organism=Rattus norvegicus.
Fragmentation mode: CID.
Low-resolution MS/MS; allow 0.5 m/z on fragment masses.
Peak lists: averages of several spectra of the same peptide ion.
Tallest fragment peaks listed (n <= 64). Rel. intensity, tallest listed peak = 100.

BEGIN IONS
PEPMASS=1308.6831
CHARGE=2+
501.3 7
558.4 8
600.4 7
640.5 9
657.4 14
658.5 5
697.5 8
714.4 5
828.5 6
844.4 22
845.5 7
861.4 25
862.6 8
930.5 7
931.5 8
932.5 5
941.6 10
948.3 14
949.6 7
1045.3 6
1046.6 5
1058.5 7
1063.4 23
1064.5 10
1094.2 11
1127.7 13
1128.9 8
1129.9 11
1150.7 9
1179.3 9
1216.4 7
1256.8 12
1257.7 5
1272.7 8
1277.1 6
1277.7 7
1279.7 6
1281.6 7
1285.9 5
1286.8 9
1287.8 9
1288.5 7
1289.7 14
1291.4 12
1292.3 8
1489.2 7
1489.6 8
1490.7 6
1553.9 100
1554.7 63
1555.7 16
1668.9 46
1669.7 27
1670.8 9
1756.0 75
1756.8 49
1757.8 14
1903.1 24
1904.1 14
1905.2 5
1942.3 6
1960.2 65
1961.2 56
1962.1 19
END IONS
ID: NAMQIVGFSDPEAESVLEVVAAVLK (very high)
Elemental formula: C116H190N28O38S | Calculated monoisotopic mass: 2615.3517 Da | Cleavages seen: 15 of 24 | Protein match: Unconventional myosin-Ib (Myo1b, Q05096) | Taxon: Rattus norvegicus | Residues whose order the peaks leave open: N1-A2, Q4-I5, P11-E12, S15-V16, E18-V19, A21-K25
Peak annotations: y(5) at 501.3, y(6) +V at 600.4, y(8) +EV at 828.5, y(9) +L at 941.6, y(11) +SV at 1127.7, y(12) +E at 1256.8, y(15) +PEA at 1553.9, y(16) +D at 1668.9, y(17) +S at 1756.0, y(18) +F at 1903.1, y(19) +G at 1960.2, y(22)²⁺ +QIV at 1150.7, y(23)²⁺ +M at 1216.4, b(5) at 558.4, b(6) +V at 657.4, b(7) +G at 714.4, b(8) +F at 861.4, b(10) +SD at 1063.4, b(12) +PE at 1289.7, b(14) +AE at 1489.6, b(7)-NH3 at 697.5, b(8)-NH3 at 844.4, b(9)-H2O at 930.5, b(9)-NH3 at 931.5, b(10)-NH3 at 1046.6, b(12)-NH3 at 1272.7, b(6) M+1 at 658.5, b(8)-NH3 M+1 at 845.5, b(8) M+1 at 862.6, b(9)-NH3 M+1 at 932.5, b(10) M+1 at 1064.5, y(12) M+1 at 1257.7, b(14) M+1 at 1490.7, y(17) M+1 at 1756.8, y(18) M+1 at 1904.1, y(19) M+1 at 1961.2